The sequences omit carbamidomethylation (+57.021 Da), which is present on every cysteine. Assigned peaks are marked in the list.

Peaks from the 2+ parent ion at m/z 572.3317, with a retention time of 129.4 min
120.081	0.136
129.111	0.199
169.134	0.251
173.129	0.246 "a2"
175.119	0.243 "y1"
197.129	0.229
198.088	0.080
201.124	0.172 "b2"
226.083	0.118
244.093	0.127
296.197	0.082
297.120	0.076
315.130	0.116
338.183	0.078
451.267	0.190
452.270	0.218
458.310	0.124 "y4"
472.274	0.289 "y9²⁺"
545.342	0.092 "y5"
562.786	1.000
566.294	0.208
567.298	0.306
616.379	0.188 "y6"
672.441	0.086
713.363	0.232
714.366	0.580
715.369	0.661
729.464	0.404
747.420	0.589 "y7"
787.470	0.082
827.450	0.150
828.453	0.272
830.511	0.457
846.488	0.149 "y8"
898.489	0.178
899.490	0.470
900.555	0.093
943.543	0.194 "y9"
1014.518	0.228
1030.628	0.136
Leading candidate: SLPVMASVLAR (secure, 99%)
Calculated monoisotopic mass: 1142.6482 Da | Mass error: +0.6 ppm | Bond coverage: 7 of 10 | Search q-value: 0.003 | Taxon: Rhizobium etli | Measured neutral mass: 1142.649 Da | Termini: one end was not made by the enzyme | Residues the ladder does not order: S1-L2, V8-A10

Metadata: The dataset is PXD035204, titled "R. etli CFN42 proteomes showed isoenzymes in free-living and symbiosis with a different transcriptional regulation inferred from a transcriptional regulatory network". Sample organism: Rhizobium etli CFN 42. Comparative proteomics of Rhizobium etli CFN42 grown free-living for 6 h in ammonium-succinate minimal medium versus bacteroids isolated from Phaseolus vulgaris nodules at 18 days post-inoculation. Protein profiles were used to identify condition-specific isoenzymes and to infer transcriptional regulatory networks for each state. Protein digestion was performed with trypsin. How were the spectra acquired? On LTQ, using HCD.